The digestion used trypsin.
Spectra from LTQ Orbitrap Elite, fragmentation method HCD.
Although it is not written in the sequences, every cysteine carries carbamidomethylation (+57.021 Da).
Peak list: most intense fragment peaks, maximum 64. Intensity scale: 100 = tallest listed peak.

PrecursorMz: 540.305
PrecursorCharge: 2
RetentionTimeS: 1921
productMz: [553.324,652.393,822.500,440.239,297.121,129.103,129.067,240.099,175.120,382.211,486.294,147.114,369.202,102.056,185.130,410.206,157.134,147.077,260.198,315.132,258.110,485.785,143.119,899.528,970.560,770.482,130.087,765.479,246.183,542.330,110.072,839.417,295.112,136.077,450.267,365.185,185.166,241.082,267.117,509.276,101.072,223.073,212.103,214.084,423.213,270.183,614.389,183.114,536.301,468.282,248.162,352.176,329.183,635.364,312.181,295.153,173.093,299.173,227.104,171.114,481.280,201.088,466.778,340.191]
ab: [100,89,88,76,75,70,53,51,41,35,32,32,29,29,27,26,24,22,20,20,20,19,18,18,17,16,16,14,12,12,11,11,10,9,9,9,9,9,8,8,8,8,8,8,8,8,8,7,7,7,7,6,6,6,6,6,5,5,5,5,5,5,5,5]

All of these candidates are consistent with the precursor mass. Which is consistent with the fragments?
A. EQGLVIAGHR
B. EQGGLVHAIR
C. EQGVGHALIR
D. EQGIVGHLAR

A, sequence EQGLVIAGHR. Matched fragment ions of the b and y series: 10 for A, 5 for B, 5 for C and 7 for D.

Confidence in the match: 99%
What each peak is:
immonium Q 101.072
a1+ 102.056
immonium H 110.072
int. AG 129.067
int. GL-CO 143.119
int. IA-CO 157.134
int. GL 171.114
y1+ 175.120
int. IA 185.130
b2-H2O+ 240.099
b2-NH3+ 241.082
b2+ 258.110
int. GLV 270.183
y2-NH3+ 295.153
b3-H2O+ 297.121
int. QGL 299.173
y2+ 312.181
b3+ 315.132
y3-NH3+ 352.176
y3+ 369.202
b4-H2O+ 410.206
y4-NH3+ 423.213
y4+ 440.239
b5-H2O+ 509.276
y5-NH3+ 536.301
y5+ 553.324
y6-NH3+ 635.364
y6+ 652.393
y7+ 765.479
y8+ 822.500